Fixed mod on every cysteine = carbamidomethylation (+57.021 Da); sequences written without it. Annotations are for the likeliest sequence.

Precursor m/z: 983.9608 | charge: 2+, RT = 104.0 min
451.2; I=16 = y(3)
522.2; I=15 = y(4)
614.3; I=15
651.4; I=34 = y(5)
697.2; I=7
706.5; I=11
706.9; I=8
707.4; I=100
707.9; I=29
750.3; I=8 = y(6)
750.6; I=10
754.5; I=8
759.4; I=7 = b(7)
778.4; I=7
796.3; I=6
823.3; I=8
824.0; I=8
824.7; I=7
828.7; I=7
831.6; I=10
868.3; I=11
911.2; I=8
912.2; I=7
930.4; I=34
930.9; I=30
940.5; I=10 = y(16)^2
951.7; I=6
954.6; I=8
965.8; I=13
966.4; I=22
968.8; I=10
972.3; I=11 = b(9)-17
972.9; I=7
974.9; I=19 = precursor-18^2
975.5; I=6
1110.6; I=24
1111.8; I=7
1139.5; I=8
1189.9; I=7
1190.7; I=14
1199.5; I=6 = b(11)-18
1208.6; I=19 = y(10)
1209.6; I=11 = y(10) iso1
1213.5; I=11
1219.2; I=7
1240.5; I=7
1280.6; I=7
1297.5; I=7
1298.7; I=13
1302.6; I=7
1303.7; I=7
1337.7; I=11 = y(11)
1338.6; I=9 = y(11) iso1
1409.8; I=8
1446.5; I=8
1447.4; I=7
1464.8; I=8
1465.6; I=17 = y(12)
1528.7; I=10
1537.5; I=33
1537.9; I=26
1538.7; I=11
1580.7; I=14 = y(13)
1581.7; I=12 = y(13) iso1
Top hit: STVVDQEDDDLVEAYLR, 99%
Mods: none; Calculated mass: 1965.9167 Da; Precursor mass error: -4.9 ppm; Intensity explained: 25%; Cleavages seen: 9 of 16; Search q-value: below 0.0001; Protein match: Tyrosine-protein kinase ephrin type A/B receptor-like domain-containing protein (AB1Y20_000854, A0AB34K6J3); Protein positions: 2389-2405; Order taken from the database: T2-V4, D8-L11, Y15-R17

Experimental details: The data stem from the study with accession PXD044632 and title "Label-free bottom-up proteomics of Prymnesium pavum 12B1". The specimen is from Prymnesium parvum. Sample details: strain: 12B1; material: lyophilized cell pellet; extract: tryptic peptides (urea/SDS lysate). Proteins were cut into peptides with trypsin. Note that the data were acquired on Orbitrap Fusion with CID fragmentation. Fragment m/z values are accurate only to about 0.5.